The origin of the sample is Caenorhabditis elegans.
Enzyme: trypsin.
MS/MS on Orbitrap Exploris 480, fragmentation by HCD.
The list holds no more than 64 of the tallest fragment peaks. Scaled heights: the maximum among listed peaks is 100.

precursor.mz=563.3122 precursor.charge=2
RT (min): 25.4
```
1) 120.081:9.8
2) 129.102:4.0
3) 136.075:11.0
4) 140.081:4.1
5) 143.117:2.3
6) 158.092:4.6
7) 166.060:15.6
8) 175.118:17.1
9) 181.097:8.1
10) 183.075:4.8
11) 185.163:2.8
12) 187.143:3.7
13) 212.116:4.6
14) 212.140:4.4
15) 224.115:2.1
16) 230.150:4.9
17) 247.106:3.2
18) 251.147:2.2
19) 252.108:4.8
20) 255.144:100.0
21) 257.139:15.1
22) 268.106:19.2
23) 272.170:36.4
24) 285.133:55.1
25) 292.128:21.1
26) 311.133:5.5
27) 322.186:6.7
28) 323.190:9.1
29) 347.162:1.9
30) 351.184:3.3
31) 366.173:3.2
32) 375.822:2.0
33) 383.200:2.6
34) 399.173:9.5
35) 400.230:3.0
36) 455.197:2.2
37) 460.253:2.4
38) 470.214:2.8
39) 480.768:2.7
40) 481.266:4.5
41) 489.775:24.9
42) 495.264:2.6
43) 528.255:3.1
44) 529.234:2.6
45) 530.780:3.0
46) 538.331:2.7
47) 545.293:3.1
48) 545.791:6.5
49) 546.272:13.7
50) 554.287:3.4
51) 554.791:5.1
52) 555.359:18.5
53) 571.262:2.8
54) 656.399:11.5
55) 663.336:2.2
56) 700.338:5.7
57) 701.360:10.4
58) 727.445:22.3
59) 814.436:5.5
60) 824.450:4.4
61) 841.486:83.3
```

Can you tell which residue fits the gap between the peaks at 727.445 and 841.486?
The observed gap, 114.041, agrees with the residue mass of asparagine (N), 114.043.

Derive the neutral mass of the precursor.
1124.610 Da, from (m/z − 1.00728) × 2.

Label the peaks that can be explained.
[(175.118, "y1"), (555.359, "y5"), (727.445, "y7"), (841.486, "y8"), (489.775, "y9++"), (285.133, "b2"), (399.173, "b3"), (470.214, "b4"), (571.262, "b5"), (158.092, "y1-NH3"), (538.331, "y5-NH3"), (480.768, "y9-H2O++"), (481.266, "y9-NH3++"), (257.139, "a2"), (554.791, "precursor-NH3++"), (224.115, "HN-CO internal"), (252.108, "HN internal"), (120.081, "F immonium")]

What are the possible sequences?
1. FHNATPLGIR, 0.99

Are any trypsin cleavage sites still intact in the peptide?
Zero.